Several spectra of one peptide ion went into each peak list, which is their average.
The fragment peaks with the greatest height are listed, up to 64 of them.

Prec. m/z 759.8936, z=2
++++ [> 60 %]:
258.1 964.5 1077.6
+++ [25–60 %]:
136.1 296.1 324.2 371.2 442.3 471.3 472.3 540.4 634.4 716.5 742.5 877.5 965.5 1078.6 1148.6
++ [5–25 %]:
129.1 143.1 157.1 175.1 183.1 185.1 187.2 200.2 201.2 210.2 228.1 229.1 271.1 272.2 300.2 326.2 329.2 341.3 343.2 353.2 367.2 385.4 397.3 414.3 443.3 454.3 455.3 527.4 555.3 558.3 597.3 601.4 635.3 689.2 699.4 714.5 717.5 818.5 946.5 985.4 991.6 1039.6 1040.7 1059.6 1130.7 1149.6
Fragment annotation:
* 964.5 = y8
* 258.1 = b3
* 1077.6 = y9
* 1148.6 = y10
* 442.3 = b5
* 371.2 = b4
* 136.1 = Y immonium
* 877.5 = y7
* 965.5 = y8 isotope
* 1078.6 = y9 isotope
* 472.3 = y4
* 714.5 = y6
* 343.2 = a4
* 143.1 = b2
* 1149.6 = y10 isotope
* 601.4 = y5
* 385.4 = y3
* 414.3 = a5
* 129.1 = y1-H2O
* 946.5 = y8-H2O
* 454.3 = y4-H2O
* 367.2 = y3-H2O
* 443.3 = b5 isotope
* 527.4 = a6
* 1059.6 = y9-H2O
* 1130.7 = y10-H2O
* 555.3 = b6
* 353.2 = b4-H2O
Call: AADLAISYLESHTK
Estimated confidence: 99%
Next best: none found
PTMs: none; Cleavages seen: 10 of 13; Order not fixed by the main ion series: H12-K14

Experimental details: Sample organism: Zea mays. Fragmentation used: HCD. Low-resolution MS/MS; allow 0.5 m/z on fragment masses.